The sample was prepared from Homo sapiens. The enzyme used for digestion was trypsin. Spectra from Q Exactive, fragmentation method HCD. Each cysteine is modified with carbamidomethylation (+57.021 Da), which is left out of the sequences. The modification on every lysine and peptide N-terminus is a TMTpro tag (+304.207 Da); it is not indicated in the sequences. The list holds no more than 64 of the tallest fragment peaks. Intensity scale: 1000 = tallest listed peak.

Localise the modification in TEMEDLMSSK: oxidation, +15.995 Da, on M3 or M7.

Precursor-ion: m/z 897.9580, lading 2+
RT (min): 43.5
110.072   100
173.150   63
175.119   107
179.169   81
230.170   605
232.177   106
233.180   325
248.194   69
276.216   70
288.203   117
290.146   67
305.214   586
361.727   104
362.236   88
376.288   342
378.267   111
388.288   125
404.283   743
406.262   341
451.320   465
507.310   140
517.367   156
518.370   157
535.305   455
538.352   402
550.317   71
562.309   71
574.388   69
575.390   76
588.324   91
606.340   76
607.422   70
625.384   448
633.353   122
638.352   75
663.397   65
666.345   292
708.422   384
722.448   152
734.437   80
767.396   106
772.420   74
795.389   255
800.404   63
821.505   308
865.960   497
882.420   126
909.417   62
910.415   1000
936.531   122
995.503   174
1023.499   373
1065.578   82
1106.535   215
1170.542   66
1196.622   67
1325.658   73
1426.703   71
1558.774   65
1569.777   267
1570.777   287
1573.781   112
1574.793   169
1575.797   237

b3 at 666.345, b5 at 910.415 and b6 at 1023.499 can be matched with the modification on M7, but not with it on M3. site: M7 | peptide: TEMEDLM(+15.99)SSK.

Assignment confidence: 0.99
Assignments:
305.21: whole tag
378.27: a1
406.26: b1
451.32: y1
507.31: a2
535.31: b2
538.35: y2
625.38: y3
638.35: a3
666.35: b3
708.42: y4-CH4SO
767.40: a4
772.42: y4
795.39: b4
821.51: y5-CH4SO
865.96: prec-CH4SO++
882.42: a5
910.42: b5
936.53: y6-CH4SO
995.50: a6
1023.50: b6
1065.58: y7-CH4SO
1106.54: b7-CH4SO
1170.54: b7
1196.62: y8-CH4SO
1325.66: y9-CH4SO